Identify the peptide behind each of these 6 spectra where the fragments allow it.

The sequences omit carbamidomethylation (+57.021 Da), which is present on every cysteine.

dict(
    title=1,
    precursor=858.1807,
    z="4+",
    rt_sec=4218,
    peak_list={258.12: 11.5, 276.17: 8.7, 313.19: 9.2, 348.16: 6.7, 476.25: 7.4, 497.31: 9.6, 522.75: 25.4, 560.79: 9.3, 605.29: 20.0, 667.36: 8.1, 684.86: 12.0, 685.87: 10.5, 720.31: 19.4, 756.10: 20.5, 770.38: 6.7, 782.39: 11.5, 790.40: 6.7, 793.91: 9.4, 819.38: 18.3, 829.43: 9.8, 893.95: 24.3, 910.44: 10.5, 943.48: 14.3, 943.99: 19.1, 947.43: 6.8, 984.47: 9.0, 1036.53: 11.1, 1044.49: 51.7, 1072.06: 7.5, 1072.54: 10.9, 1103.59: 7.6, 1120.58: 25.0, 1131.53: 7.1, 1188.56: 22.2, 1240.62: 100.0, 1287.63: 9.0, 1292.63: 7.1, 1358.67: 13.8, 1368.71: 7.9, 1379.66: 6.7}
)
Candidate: LAQALQEDDFGVAWVEAFAKPVPQVDEAETR (high)
Molecular formula: C154H233N39O50
Bond coverage: 20 of 30
Protein match: Something about silencing protein 10 (UTP3, Q9NQZ2)
Protein's organism: Homo sapiens
Ions assigned:
y2: 276.17
y4: 476.25
y5: 605.29
y6: 720.31
y7: 819.38
y8: 947.43
y9: 1044.49
y9²⁺: 522.75
y11: 1240.62
y12: 1368.71
y12²⁺: 684.86
y14²⁺: 793.91
y15²⁺: 829.43
y16²⁺: 893.95
y17²⁺: 943.48
y18²⁺: 1036.53
y19²⁺: 1072.06
b3: 313.19
b5: 497.31
b9: 984.47
b10: 1131.53
b11: 1188.56
b12: 1287.63
b13: 1358.67
internal-AW: 258.12
internal-EAF: 348.16
y17²⁺ isotope: 943.99

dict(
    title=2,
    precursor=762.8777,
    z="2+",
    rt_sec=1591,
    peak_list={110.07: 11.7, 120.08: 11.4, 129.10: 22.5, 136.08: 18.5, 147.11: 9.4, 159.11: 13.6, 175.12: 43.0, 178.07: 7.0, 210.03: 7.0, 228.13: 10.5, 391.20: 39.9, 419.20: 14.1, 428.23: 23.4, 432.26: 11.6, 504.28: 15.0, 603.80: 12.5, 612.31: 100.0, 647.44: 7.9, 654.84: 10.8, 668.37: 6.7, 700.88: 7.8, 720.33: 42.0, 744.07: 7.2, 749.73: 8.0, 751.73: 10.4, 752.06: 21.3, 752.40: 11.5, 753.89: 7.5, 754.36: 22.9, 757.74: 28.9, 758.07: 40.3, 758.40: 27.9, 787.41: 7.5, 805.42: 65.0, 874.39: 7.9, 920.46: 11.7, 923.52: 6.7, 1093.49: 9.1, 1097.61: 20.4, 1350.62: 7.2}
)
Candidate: SVDFRDPFEKER (fairly high)
Molecular formula: C67H101N19O22
Bond coverage: 5 of 11
Protein match: E3 ubiquitin-protein ligase RBBP6 (RBBP6, Q7Z6E9)
Protein's organism: Homo sapiens
Ions assigned:
y1: 175.12
y3: 432.26
y6: 805.42
y7: 920.46
y9²⁺: 612.31
b6: 720.33
b9: 1093.49
b11: 1350.62
y6-H2O: 787.41
y9-NH3²⁺: 603.80
a2: 159.11
parent-NH3²⁺: 754.36
internal-DFR: 419.20
F immonium: 120.08

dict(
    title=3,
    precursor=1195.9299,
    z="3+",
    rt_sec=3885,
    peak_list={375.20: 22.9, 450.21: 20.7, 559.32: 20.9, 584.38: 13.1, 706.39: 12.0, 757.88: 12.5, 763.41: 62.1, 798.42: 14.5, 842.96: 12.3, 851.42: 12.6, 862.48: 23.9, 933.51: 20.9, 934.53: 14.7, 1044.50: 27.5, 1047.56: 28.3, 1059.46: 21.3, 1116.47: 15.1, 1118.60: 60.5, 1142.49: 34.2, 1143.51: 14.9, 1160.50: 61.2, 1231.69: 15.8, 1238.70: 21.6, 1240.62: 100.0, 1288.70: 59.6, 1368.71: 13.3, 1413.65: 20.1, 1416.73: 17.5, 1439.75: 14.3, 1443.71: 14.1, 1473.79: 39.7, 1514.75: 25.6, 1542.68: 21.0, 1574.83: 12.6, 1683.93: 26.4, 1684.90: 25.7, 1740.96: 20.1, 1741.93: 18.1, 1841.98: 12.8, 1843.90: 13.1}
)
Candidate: RLAQALQEDDFGVAWVEAFAKPVPQVDEAETR (low)
Ions assigned:
y9: 1044.50
y11: 1240.62
y12: 1368.71
y13: 1439.75
b13: 1443.71
b14: 1514.75
b14²⁺: 757.88
internal-FGVA: 375.20

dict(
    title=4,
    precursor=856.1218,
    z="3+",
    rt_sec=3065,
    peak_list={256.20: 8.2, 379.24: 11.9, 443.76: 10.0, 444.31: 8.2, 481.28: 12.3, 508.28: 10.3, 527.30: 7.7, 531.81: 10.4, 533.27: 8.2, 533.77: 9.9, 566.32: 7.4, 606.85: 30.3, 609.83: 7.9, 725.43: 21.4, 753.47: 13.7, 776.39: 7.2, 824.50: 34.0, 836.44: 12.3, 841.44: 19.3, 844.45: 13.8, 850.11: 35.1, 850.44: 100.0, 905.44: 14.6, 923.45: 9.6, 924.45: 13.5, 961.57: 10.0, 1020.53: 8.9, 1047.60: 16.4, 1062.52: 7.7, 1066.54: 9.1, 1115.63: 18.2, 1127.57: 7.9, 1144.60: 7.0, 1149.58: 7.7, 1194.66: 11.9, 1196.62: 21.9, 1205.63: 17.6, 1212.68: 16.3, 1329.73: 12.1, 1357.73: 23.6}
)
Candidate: RLQELLAHTSSWEEELAELRR (high)
Molecular formula: C111H180N34O36
Bond coverage: 12 of 20
Protein match: FYVE and coiled-coil domain-containing protein 1 (FYCO1, Q9BQS8)
Protein's organism: Homo sapiens
Ions assigned:
y3: 444.31
y6²⁺: 379.24
y7²⁺: 443.76
y8²⁺: 508.28
y9: 1144.60
y17²⁺: 1020.53
y20²⁺: 1205.63
b4: 527.30
b6: 753.47
b7: 824.50
b8: 961.57
b8²⁺: 481.28
b9²⁺: 531.81
b13²⁺: 776.39
b15²⁺: 905.44
b20²⁺: 1196.62
y9-NH3: 1127.57
b10-H2O²⁺: 566.32
b11-H2O²⁺: 609.83
parent-H2O³⁺: 850.11
parent-NH3³⁺: 850.44

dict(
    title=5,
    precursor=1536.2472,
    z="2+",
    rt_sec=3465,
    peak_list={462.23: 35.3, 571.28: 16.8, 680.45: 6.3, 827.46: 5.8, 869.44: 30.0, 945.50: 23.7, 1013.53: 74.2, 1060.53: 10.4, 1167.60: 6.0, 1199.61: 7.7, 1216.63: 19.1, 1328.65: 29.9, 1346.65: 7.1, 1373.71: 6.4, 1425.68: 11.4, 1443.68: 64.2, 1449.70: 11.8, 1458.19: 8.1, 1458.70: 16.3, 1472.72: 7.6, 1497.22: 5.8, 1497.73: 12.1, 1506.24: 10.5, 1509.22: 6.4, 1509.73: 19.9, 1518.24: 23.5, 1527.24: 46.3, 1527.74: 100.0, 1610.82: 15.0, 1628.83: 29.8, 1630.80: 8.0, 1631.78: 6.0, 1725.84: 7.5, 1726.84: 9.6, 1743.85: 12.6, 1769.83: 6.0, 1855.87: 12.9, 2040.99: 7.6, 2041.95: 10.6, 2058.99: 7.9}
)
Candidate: GELRDTILDWEDSLPDRDLALADEASR (fairly high)
Molecular formula: C130H207N37O49
Bond coverage: 9 of 26
Protein match: NAD-dependent protein deacylase sirtuin-6 (SIRT6, Q8N6T7)
Protein's organism: Homo sapiens
Ions assigned:
y4: 462.23
y9: 945.50
y10: 1060.53
y11: 1216.63
y15: 1628.83
y16: 1743.85
y18: 2058.99
b5: 571.28
b9: 1013.53
b10: 1199.61
b11: 1328.65
b12: 1443.68
b16: 1855.87
y15-H2O: 1610.82
y16-H2O: 1725.84
y16-NH3: 1726.84
y18-NH3: 2041.95
parent-H2O²⁺: 1527.24
parent-NH3²⁺: 1527.74

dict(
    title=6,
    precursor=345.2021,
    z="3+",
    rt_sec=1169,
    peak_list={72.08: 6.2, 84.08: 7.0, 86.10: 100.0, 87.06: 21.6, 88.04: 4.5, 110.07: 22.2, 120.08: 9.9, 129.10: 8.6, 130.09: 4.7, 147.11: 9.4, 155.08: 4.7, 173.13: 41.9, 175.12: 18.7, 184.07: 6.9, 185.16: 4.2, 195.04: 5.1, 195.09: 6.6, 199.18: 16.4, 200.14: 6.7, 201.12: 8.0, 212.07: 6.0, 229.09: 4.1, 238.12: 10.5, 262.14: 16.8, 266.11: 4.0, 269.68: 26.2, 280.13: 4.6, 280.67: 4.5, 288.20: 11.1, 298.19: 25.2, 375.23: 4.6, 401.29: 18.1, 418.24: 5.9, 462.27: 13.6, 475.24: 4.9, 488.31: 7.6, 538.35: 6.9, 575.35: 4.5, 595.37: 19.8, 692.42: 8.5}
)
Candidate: NNLPGHLLR (high)
Molecular formula: C45H76N16O12
Bond coverage: 7 of 8
Protein match: Nuclear pore complex protein Nup107 (NUP107, P57740)
Protein's organism: Homo sapiens
Ions assigned:
y1: 175.12
y2: 288.20
y3: 401.29
y4: 538.35
y4²⁺: 269.68
y5: 595.37
y5²⁺: 298.19
y6: 692.42
b2: 229.09
b2-NH3: 212.07
a1: 87.06
internal-PG: 155.08
internal-GH: 195.09
L/I immonium: 86.10
H immonium: 110.07

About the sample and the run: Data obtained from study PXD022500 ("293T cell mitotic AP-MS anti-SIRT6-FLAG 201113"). Sample organism: Homo sapiens. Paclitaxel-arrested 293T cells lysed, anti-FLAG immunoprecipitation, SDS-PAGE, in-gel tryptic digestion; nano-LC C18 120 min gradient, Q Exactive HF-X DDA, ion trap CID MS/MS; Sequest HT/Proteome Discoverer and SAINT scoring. The sample: strain: HEK293T; material: cells; treatment: paclitaxel (mitotic arrest); time: mitosis; medium: DMEM with 10% fetal bovine serum; extract: anti-FLAG immunoprecipitation, in-gel digest. Protein digestion was performed with trypsin. Peptides were fragmented with HCD.